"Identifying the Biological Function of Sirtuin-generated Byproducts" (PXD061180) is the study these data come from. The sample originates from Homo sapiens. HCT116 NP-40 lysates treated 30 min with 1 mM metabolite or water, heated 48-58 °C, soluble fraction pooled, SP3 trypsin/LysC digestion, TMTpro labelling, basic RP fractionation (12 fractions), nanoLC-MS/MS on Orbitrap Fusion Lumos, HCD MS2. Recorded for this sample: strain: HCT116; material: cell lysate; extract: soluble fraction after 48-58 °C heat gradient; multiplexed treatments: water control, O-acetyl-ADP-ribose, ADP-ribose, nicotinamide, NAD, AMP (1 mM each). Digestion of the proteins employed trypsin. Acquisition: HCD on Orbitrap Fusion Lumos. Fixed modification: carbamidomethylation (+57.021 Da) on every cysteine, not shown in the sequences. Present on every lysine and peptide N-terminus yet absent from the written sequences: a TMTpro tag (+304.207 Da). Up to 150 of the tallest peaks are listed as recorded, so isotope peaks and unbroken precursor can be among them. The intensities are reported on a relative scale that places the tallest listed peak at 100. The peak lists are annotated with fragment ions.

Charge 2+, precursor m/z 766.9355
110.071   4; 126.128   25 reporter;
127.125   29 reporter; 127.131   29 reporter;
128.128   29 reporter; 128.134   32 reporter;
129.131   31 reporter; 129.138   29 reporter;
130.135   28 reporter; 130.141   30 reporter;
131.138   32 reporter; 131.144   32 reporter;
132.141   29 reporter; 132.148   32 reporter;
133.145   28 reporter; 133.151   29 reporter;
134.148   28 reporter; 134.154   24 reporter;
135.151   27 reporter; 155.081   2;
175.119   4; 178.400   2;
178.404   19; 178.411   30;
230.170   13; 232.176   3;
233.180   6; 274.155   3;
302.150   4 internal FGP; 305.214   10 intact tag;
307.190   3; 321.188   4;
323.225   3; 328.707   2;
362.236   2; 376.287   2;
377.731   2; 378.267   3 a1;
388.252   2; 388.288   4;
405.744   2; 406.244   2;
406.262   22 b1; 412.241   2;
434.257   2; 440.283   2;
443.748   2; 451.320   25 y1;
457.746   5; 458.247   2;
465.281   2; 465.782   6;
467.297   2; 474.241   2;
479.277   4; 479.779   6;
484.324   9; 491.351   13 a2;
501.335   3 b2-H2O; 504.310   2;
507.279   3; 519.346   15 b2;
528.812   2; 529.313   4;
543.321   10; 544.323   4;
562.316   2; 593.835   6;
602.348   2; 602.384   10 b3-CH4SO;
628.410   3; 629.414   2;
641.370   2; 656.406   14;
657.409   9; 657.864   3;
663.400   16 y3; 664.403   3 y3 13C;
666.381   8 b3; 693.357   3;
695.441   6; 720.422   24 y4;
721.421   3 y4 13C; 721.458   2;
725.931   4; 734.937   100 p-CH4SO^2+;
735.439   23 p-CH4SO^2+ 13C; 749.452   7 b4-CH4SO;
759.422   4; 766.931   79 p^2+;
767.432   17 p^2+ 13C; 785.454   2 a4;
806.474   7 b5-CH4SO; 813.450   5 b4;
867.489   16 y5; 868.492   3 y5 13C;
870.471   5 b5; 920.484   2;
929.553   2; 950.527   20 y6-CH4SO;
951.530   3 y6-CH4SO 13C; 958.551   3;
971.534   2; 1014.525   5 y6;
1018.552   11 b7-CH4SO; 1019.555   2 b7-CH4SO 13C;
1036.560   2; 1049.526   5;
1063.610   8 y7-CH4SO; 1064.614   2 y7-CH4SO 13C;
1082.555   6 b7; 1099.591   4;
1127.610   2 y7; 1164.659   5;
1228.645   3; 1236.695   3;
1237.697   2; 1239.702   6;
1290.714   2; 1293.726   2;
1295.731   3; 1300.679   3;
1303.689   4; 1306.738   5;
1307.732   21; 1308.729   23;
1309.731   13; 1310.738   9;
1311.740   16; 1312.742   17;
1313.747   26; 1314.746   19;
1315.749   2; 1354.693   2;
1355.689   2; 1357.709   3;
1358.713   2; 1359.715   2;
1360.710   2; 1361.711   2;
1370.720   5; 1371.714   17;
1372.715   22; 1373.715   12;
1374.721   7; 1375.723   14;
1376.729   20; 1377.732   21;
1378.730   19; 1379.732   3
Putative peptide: TIM[Oxidation]FGPDK
Certainty: 0.99
Elemental formula: C57[13C]14H115N11[15N]4O19S; Calculated mass: 1531.8565 Da; Mass error: -0.1 ppm; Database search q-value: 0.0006; Residues the ladder does not order: P6-D7